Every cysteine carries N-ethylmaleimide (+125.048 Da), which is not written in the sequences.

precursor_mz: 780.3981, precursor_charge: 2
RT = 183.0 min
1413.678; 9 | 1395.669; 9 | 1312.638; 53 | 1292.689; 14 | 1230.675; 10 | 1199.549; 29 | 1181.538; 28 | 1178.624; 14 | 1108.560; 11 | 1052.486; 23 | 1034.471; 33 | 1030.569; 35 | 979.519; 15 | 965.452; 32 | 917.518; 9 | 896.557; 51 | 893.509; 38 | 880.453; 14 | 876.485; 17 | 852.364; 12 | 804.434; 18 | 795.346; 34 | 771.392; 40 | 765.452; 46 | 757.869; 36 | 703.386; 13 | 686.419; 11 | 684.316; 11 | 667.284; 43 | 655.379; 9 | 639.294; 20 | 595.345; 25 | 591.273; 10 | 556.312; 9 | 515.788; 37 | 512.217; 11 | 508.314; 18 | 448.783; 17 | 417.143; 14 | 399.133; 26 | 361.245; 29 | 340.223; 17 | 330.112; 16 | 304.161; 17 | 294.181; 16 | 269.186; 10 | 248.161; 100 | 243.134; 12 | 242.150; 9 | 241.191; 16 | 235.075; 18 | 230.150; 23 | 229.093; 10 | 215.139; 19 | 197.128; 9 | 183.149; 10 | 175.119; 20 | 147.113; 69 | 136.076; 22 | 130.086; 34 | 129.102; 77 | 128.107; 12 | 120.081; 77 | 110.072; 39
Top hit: CTSLHQGLSFLTK
Probability: 99%
Lower-ranked matches: none close
PTMs: only the fixed ones
Elemental formula: C69H110N18O21S
Backbone bonds with an ion: 11 of 12
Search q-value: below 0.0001
Protein: Coronin (pod1, D6W4T8)
Protein's organism: Drosophila melanogaster
Stretches of unproven order: C1-T2
Explained peaks:
110.07 imm(H)
120.08 imm(F)
129.10 y1-H2O
130.09 y1-NH3
147.11 y1
197.13 LT-H2O internal
215.14 LT internal
230.15 y2-H2O
248.16 y2
330.11 b2
361.25 y3
399.13 b3-H2O
417.14 b3
508.31 y4
512.22 b4-H2O
515.79 y9^2
591.27 b10-H2O^2
595.35 y5
639.29 a5
667.28 b5
765.45 y7
771.39 p-H2O^2
795.35 b6
852.36 b7
876.49 y8-NH3
893.51 y8
965.45 b8
1030.57 y9
1034.47 b9-H2O
1052.49 b9
1181.54 b10-H2O
1199.55 b10
1230.68 y11
1312.64 b11
1395.67 b12-H2O
1413.68 b12

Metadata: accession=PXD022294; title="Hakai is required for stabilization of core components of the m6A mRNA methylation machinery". Sample species: Drosophila melanogaster. The study asks how the E3 ubiquitin ligase Hakai contributes to the m6A mRNA methyltransferase complex in Drosophila S2R+ cells. Proteome analyses compared Hakai-depleted cells with lacZ dsRNA control cells using SILAC forward and reverse label swaps, and label-free proteomes were acquired for control knockdowns. The peptides come from proteins digested with trypsin. Fragmentation by HCD; spectra measured on Q Exactive Plus.